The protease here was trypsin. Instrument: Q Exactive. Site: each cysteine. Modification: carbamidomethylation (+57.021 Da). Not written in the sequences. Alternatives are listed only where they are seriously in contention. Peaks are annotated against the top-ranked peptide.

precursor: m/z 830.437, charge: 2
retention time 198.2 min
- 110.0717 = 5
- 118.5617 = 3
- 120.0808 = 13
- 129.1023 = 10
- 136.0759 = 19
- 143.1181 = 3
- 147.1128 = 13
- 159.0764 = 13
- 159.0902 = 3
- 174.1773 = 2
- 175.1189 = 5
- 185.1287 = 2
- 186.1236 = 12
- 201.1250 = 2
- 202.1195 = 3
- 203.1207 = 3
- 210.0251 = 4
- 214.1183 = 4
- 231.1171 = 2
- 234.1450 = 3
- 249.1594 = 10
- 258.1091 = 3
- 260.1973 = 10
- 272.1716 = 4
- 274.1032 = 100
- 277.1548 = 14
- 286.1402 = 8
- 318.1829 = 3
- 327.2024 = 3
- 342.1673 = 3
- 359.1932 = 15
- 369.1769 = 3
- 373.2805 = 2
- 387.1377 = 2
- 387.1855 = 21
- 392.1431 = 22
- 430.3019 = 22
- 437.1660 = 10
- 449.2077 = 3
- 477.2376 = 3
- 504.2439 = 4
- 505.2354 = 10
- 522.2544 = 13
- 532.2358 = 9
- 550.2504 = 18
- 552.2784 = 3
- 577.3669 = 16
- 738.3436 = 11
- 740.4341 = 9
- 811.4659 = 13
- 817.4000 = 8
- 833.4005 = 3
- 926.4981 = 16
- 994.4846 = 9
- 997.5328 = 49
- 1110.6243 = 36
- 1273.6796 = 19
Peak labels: 120.0808 (F immonium), 129.1023 (y_1-H2O), 136.0759 (Y immonium), 147.1128 (y_1), 159.0764 (b_2), 185.1287 (IA internal), 249.1594 (LY-CO internal), 258.1091 (ADA internal), 260.1973 (y_2), 274.1032 (b_3), 277.1548 (LY internal), 286.1402 (GDL internal), 318.1829 (FGL internal), 359.1932 (a_4), 369.1769 (b_4-H2O), 373.2805 (y_3), 387.1855 (b_4), 430.3019 (y_4), 522.2544 (a_5), 532.2358 (b_5-H2O), 550.2504 (b_5), 577.3669 (y_5), 740.4341 (y_6), 811.4659 (y_7), 926.4981 (y_8), 997.5328 (y_9), 1110.6243 (y_10), 1273.6796 (y_11)
Suggested sequence: TGDLYIADAYFGLLK - 0.99
PTMs: none
Formula: C79H118N16O23
Share of listed intensity explained: 76%
Order not fixed by the main ion series: T1-G2